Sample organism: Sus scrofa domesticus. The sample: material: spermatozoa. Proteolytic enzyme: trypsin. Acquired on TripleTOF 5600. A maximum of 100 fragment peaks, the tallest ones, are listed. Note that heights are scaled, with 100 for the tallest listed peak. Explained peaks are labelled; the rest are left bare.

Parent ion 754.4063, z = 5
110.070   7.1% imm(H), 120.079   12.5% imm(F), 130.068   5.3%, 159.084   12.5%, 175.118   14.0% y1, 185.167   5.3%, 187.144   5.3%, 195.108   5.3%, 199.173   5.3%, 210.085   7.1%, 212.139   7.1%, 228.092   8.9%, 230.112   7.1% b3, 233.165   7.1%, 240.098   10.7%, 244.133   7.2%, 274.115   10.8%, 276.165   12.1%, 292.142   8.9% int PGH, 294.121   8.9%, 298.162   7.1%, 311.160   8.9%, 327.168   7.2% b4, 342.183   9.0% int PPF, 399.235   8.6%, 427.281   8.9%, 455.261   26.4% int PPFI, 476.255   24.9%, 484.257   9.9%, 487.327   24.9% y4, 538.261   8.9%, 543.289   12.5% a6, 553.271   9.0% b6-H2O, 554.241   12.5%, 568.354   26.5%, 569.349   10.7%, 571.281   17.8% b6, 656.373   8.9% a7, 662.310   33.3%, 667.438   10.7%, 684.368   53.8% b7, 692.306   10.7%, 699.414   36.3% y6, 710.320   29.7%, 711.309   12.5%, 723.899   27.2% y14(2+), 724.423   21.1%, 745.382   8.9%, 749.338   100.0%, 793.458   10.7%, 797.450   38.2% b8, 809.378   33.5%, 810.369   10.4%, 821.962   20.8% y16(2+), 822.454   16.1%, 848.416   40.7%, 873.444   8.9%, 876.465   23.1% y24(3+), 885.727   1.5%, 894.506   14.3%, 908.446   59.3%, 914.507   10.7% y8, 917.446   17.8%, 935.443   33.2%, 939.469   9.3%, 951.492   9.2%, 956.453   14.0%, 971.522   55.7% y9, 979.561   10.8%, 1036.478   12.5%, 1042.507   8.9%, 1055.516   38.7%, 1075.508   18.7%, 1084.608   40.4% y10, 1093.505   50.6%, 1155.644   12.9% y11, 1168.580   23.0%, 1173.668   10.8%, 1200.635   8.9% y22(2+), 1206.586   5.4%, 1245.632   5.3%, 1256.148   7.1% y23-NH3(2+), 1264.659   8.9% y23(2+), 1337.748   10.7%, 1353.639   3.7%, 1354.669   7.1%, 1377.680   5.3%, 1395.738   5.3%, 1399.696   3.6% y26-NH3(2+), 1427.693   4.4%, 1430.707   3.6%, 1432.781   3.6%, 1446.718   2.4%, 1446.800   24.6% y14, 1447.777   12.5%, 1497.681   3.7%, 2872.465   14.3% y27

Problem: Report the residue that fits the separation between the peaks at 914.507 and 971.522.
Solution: Gap: 57.015 | Match: glycine (G) | Residue mass: 57.021

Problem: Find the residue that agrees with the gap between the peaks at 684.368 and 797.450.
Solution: Gap 113.082: leucine or isoleucine (L/I), residue mass 113.084.

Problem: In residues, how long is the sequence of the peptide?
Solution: Residue count: 36.

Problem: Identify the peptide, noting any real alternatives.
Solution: TGAPPFILVGSTVQEAQDWKPVPGHAIGSQPDALKR (99%)

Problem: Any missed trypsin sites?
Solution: 1 altogether: after K35.

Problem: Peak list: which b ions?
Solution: b3, b4, b6, b7 and b8.

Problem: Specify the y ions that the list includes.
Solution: y1, y4, y6, y8, y9, y10, y11, y14, y16, y22, y23, y24 and y27.

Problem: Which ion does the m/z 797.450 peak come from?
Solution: The peak at m/z 797.450 is b8: the first 8 residues (TGAPPFIL), charge 1+.